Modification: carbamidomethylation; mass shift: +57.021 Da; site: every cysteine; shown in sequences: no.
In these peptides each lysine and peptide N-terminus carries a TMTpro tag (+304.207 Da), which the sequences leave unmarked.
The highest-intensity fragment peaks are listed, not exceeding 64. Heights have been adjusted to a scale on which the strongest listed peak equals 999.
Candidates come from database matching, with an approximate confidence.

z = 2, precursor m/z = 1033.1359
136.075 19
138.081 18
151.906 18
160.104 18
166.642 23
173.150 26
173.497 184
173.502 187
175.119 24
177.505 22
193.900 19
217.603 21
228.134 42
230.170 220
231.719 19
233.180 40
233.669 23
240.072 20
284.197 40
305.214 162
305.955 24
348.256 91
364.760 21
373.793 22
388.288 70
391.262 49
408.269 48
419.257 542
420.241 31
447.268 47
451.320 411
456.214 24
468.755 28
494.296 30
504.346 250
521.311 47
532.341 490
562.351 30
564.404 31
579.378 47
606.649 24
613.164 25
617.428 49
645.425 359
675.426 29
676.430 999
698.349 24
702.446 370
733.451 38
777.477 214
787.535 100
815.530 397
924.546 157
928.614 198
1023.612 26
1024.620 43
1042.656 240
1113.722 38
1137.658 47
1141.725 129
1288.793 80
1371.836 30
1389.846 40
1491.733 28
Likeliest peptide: NIIGLLNVFTPQK (99%)
Calculated mass: 2064.2592 Da; Explained intensity: 77%; Bonds covered: 12 of 12; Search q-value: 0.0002
What each peak is:
136.075 19 n/a
138.081 18 n/a
151.906 18 n/a
160.104 18 n/a
166.642 23 n/a
173.150 26 n/a
173.497 184 n/a
173.502 187 n/a
175.119 24 n/a
177.505 22 n/a
193.900 19 n/a
217.603 21 n/a
228.134 42 internal-LN
230.170 220 n/a
231.719 19 n/a
233.180 40 n/a
233.669 23 n/a
240.072 20 n/a
284.197 40 internal-IIG
305.214 162 cleaved tag
305.955 24 n/a
348.256 91 n/a
364.760 21 n/a
373.793 22 n/a
388.288 70 n/a
391.262 49 a1
408.269 48 n/a
419.257 542 b1
420.241 31 n/a
447.268 47 n/a
451.320 411 y1
456.214 24 n/a
468.755 28 n/a
494.296 30 n/a
504.346 250 a2
521.311 47 n/a
532.341 490 b2
562.351 30 y2-NH3
564.404 31 n/a
579.378 47 y2
606.649 24 n/a
613.164 25 n/a
617.428 49 a3
645.425 359 b3
675.426 29 n/a
676.430 999 y3
698.349 24 n/a
702.446 370 b4
733.451 38 n/a
777.477 214 y4
787.535 100 a5
815.530 397 b5
924.546 157 y5
928.614 198 b6
1023.612 26 y6
1024.620 43 precursor-NH3^2
1042.656 240 b7
1113.722 38 n/a
1137.658 47 y7
1141.725 129 b8
1288.793 80 b9
1371.836 30 b10-H2O
1389.846 40 b10
1491.733 28 n/a

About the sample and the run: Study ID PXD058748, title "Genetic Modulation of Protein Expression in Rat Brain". The specimen is from Rattus norvegicus. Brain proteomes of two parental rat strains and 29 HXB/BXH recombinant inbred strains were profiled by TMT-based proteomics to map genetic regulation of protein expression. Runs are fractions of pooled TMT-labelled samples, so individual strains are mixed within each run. The sample: material: whole brain. Proteins were digested with trypsin. The fragmentation method was HCD, and the measurements were made on Orbitrap Fusion.